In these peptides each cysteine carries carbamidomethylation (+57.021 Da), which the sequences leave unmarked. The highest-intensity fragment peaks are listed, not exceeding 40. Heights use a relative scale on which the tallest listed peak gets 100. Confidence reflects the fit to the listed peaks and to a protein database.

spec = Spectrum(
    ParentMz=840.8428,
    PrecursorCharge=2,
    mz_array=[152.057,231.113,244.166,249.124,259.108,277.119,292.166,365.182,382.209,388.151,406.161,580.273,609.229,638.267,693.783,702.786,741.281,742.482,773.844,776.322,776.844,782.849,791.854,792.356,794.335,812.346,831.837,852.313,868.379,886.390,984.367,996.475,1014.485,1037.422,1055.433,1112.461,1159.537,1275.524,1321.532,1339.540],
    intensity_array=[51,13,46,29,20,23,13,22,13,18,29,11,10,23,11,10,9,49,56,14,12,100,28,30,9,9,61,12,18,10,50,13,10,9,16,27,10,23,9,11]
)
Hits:
1) EFEYKDQDQSS(+79.97)PK - 0.85
2) EFEYKDQDQS(+79.97)SPK - 0.15
Too few site-determining ions to place the modification firmly.
Monoisotopic mass: 1679.6716 Da | Share of listed intensity explained: 60% | Bonds covered: 9 of 12 | Observed mass: 1679.671 Da
Identified fragments for the leading candidate: [(244.166, "y2"), (741.281, "y6"), (984.367, "y8"), (1112.461, "y9"), (1275.524, "y10"), (638.267, "y10^2+"), (702.786, "y11^2+"), (776.322, "y12^2+"), (277.119, "b2"), (406.161, "b3"), (812.346, "b6"), (1055.433, "b8"), (609.229, "y5-NH3"), (852.313, "y7-NH3"), (886.390, "y8-H3PO4"), (1014.485, "y9-H3PO4"), (693.783, "y11-H2O^2+"), (259.108, "b2-H2O"), (388.151, "b3-H2O"), (794.335, "b6-H2O"), (1037.422, "b8-H2O"), (1339.540, "b11-H3PO4"), (249.124, "a2"), (791.854, "parent-H3PO4^2+"), (831.837, "parent-H2O^2+"), (292.166, "internal YK"), (792.356, "parent-H3PO4^2+ isotope")]

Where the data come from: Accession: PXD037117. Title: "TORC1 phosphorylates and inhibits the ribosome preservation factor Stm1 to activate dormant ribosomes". Species in the dataset: Saccharomyces cerevisiae and Homo sapiens. Recorded for this sample: extract: phosphopeptides (Fe(III)-IMAC enrichment). Measured on Orbitrap Fusion Lumos.